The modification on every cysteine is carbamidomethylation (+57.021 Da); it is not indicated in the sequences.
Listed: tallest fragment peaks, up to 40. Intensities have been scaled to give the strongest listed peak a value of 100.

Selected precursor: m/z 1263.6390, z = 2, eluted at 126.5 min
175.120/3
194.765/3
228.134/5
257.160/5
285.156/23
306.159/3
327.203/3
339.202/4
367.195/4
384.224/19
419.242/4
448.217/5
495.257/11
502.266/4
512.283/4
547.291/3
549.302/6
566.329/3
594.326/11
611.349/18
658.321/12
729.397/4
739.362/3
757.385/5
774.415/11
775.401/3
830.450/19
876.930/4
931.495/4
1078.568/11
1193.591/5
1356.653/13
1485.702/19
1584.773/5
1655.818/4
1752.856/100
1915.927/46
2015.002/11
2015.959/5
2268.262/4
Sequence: GNIVQVYPAVEYDFTPNTVLMR
Match confidence: confident, 98%
PTMs: none; Elemental formula: C115H176N28O34S; Error: +0.4 ppm; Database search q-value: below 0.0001; Protein match: Protein DD3-3 (NEMVEDRAFT_v1g190366, A7SJ97); Organism: Nematostella vectensis
Fragment matches: 175.120: y1, 228.134: int(NI), 257.160: a3, 285.156: b3, 306.159: y2, 327.203: int(NIV), 367.195: b4-17, 384.224: b4, 419.242: y3, 495.257: b5-17, 512.283: b5, 594.326: b6-17, 611.349: b6, 757.385: b7-17, 774.415: b7, 830.450: y7, 876.930: y15^2, 931.495: y8, 1078.568: y9, 1193.591: y10, 1356.653: y11, 1485.702: y12, 1584.773: y13, 1655.818: y14, 1752.856: y15, 1915.927: y16, 2015.002: y17

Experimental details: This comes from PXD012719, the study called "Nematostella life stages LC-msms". The biological source of the sample is Nematostella vectensis. Protease used: trypsin. Mass spectrometer: Q Exactive. Fragmentation method: HCD.